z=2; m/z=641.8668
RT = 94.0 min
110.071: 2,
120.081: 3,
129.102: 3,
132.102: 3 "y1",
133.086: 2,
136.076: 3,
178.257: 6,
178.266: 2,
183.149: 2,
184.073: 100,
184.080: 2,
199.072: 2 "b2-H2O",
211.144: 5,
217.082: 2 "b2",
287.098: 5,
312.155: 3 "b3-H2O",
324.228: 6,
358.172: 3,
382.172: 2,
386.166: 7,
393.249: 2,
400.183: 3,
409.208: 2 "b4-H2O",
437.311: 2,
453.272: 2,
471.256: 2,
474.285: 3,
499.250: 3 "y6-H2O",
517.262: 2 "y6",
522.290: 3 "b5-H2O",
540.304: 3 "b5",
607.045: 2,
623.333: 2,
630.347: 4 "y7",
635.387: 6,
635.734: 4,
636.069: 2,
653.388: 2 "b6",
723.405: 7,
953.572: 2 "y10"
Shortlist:
- ESIPLILGGGDVL [0.99]
Modifications: none; Elemental formula: C58H99N13O19; Monoisotopic mass: 1281.7180 Da; Error: +0.8 ppm; Matched intensity: 15%; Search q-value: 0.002; Protein's organism: Homo sapiens; Measured neutral mass: 1281.719 Da

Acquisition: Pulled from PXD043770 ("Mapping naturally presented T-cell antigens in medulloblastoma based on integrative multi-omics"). Species: Homo sapiens. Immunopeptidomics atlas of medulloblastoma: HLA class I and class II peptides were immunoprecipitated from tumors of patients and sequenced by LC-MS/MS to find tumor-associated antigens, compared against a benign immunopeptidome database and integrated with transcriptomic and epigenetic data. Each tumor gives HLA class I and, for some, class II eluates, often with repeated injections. The sample: material: brain tumor tissue; clinical group: medulloblastoma; extract: HLA class II immunoprecipitation (Tü39 and L243). Protease treatment was omitted before the peptides were measured. Mass spectrometer: Orbitrap Fusion Lumos. Fragmentation method: HCD.